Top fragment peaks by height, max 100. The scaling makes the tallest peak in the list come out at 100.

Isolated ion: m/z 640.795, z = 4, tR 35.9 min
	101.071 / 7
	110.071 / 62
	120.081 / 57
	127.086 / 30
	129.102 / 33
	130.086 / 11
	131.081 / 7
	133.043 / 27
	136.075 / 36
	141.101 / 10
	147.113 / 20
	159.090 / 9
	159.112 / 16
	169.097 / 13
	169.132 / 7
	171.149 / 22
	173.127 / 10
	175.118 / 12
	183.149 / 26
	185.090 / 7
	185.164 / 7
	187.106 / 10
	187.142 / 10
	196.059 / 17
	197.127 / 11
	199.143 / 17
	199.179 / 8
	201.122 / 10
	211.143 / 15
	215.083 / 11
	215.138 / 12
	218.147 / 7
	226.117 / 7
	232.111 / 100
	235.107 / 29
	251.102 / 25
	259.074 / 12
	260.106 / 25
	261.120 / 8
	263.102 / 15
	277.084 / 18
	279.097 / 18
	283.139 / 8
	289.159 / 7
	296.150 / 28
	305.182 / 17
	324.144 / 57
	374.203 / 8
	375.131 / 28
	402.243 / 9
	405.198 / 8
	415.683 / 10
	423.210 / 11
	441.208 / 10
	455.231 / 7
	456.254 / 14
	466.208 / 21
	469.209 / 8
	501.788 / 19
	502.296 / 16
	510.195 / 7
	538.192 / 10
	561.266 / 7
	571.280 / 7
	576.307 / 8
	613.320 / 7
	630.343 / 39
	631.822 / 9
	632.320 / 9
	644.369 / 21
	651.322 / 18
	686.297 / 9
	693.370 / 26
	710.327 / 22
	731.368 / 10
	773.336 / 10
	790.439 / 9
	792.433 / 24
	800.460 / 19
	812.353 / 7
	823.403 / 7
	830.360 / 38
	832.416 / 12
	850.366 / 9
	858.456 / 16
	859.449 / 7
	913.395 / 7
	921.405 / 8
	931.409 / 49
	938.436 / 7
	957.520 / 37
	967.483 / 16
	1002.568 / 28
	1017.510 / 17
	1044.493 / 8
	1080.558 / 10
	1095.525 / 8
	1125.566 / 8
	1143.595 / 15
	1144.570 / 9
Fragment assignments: 110.071 = imm H, 120.081 = imm F, 129.102 = y1-H2O, 130.086 = y1-NH3, 133.043 = a1, 136.075 = imm Y, 147.113 = y1, 201.122 = y2-NH3, 218.147 = y2, 232.111 = a2, 260.106 = b2, 374.203 = int. PYL, 375.131 = b3, 415.683 = y8++, 456.254 = y4, 466.208 = y9++, 469.209 = int. YFTG, 502.296 = int. KPYL, 538.192 = b4, 571.280 = y5, 686.297 = y6, 773.336 = y7, 812.353 = y8-H2O, 830.360 = y8, 913.395 = y9-H2O, 931.409 = y9, 938.436 = y18++, 1044.493 = y10
Possible sequences:
  C(+57.02)VDYFTGGDKPYLITGSDDHTAK: 99%
Mods: carbamidomethylation on C1 | Bonds covered: 13 of 22 | Cleavage: one end was not made by the enzyme | Order not fixed by the main ion series: C1-V2, T6-L13, H20-T21

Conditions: Sample: Arabidopsis thaliana. Sample conditions: material: anthers; time: flower stage 12-15; genotype: QQS overexpression (35S:QQS-Flag); extract: anti-FLAG immunoprecipitation. The proteins underwent trypsin digestion. Instrument and fragmentation method: LTQ, HCD.